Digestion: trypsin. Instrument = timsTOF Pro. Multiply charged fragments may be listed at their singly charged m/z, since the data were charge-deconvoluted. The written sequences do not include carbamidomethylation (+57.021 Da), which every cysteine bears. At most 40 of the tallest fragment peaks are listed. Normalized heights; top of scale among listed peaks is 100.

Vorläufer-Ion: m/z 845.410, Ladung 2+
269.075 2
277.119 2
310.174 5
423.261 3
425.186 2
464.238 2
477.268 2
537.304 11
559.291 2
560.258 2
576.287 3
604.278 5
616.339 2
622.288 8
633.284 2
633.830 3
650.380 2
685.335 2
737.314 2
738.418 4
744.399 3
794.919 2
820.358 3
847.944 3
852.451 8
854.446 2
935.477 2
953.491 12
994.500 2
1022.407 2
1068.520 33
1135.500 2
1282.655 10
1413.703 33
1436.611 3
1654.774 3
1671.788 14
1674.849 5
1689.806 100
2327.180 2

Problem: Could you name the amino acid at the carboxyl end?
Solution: Lysine (K)

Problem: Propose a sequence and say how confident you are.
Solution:
* EFMK[hydroxyisobutyryl]DTDSINLYK, 90%

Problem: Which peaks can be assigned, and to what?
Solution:
m/z 310.174: y2 +YK
m/z 423.261: y3 +L
m/z 537.304: y4 +N
m/z 650.380: y5 +I
m/z 852.451: y7 +DS
m/z 953.491: y8 +T
m/z 1068.520: y9 +D
m/z 1282.655: y10 +K[hydroxyisobutyryl]
m/z 1413.703: y11 +M
m/z 277.119: b2 +EF
m/z 622.288: b4 +MK[hydroxyisobutyryl]
m/z 737.314: b5 +D
m/z 935.477: y8-H2O
m/z 604.278: b4-H2O
m/z 820.358: b6-H2O
m/z 1022.407: b8-H2O
m/z 1135.500: b9-H2O
m/z 1689.806: prec

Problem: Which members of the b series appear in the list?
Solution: b2, b4 and b5.

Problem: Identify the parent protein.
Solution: Exportin-1 (Xpo1, Q6P5F9), residues 443 to 455.

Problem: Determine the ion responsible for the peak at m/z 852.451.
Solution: The annotation at m/z 852.451 is y7, which stands for the last 7 residues (DSINLYK), charge 1+.

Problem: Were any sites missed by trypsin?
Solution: No site was missed.